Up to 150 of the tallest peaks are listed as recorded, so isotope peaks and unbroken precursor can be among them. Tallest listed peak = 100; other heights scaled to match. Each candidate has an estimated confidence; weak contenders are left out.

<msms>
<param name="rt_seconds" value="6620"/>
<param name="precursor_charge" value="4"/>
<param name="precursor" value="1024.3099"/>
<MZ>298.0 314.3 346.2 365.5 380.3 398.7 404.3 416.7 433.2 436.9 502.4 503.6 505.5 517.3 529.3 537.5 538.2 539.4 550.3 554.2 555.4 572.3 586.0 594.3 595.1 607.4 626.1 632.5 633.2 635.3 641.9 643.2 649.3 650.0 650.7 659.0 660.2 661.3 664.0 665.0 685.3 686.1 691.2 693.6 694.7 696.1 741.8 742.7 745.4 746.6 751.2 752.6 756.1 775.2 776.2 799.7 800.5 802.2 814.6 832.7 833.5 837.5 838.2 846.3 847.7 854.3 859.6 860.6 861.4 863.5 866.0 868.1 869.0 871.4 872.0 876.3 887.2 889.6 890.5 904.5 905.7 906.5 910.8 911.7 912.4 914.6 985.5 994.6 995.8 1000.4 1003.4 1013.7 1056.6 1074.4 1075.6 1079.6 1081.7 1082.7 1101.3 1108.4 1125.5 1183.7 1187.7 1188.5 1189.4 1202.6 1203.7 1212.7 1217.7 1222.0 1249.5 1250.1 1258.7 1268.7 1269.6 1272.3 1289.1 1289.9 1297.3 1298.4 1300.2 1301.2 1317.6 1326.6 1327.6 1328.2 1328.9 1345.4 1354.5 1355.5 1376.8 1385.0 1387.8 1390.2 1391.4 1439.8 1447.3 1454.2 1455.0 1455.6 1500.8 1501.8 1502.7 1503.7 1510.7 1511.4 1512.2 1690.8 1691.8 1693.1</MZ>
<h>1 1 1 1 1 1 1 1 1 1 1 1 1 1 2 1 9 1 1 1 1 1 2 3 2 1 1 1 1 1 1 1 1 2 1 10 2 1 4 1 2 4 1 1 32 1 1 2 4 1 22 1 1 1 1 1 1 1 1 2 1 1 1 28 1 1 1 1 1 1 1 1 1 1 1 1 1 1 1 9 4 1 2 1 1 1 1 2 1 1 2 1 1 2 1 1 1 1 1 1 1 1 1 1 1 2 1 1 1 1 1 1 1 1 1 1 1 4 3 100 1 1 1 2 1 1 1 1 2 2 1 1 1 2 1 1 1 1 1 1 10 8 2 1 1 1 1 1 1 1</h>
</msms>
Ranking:
1) (+304.21)-VLDLSGNALEALPPGQGLGPAEPPGLPQLQSLNLSGNR | 90%
PTMs: a TMTpro tag on the N-terminus; Formula: C174[13C]7H298N48[15N]2O57; Monoisotopic mass: 4093.2132 Da; Matched intensity: 36%; Bond coverage: 9 of 37; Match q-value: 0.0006; Protein: Leucine-rich repeat-containing protein 47 (LRRC47, Q8N1G4); Location: 103-140; Protein's organism: Homo sapiens; Measured neutral mass: 4093.210 Da; Order not shown by the fragments: V1-L4, G6-A8, P13-E22, P23-L26, P27-R38
Ions assigned: b11++ (694.7); y16++ (846.3); b12++ (751.2); b12 (1500.8); b10++ (659.0); b8++ (538.2); y12++ (664.0); b4 (745.4); b9++ (594.3); y27++ (1354.5); b5 (832.7); b4 iso1 (746.6); b5 iso1 (833.5)

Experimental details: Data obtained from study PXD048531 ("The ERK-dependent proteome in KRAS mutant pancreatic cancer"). Sample origin: Homo sapiens. The sample: material: cultured cells; health: pancreatic ductal adenocarcinoma (KRAS mutant); extract: total peptides (global proteome); multiplexed conditions: SCH772984 1 uM vs vehicle (DMSO), 1 h and 24 h; fraction: 15. The protease used was trypsin. Mass spectrometer Orbitrap Fusion Lumos, fragmentation CID. Fragments were measured at unit resolution, so match them within 0.5 m/z.